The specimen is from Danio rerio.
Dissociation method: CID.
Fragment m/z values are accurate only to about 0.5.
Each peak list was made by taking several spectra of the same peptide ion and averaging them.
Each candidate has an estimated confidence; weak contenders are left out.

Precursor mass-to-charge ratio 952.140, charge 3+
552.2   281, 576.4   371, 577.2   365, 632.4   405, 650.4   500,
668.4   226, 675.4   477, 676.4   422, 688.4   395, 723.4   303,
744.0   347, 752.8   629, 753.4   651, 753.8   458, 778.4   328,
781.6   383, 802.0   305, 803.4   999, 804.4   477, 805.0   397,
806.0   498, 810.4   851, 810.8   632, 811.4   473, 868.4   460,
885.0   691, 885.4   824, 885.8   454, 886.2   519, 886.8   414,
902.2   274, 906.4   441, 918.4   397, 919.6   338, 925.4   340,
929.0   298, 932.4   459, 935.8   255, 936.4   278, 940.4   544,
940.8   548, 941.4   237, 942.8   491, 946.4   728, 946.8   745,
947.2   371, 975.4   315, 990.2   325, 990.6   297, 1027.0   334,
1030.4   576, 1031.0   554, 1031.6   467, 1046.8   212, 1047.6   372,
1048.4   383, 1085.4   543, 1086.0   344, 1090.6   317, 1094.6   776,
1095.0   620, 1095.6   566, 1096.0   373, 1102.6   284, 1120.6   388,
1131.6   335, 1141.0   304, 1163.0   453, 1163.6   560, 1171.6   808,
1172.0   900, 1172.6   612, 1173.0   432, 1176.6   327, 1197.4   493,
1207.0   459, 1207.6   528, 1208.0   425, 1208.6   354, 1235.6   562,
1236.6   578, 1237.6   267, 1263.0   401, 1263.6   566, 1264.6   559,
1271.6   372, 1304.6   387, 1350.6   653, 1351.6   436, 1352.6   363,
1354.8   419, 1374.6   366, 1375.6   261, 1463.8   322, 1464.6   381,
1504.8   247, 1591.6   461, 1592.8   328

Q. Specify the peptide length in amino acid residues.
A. Number of residues: 25.

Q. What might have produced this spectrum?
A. {"ALQEAHQQTLDDLQSEEDKVNTLTK": "very strong"}

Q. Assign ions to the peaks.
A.
  576.4 y5
  650.4 b6 or y17 3+
  675.4 y6
  752.8 y13 2+
  778.4 b7
  803.4 y7
  804.4 y7 M+1
  810.4 y14 2+
  906.4 b8
  918.4 y8
  946.4 precursor-H2O 3+
  990.6 b9-NH3
  1047.6 y9
  1090.6 b19 2+
  1102.6 b10-H2O
  1120.6 b10
  1171.6 y20 2+
  1176.6 y10
  1207.0 y21 2+
  1235.6 b11
  1263.6 y11
  1264.6 y11 M+1
  1271.6 y22 2+
  1350.6 b12
  1351.6 b12 M+1
  1354.8 b24 2+
  1463.8 b13
  1504.8 y13
  1591.6 b14

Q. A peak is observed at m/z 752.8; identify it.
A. The ion at m/z 752.8 is y13 2+, corresponding to the last 13 residues (LQSEEDKVNTLTK), charge 2+.

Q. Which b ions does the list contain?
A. b7, b8, b10, b11, b12, b13, b14, b19 and b24.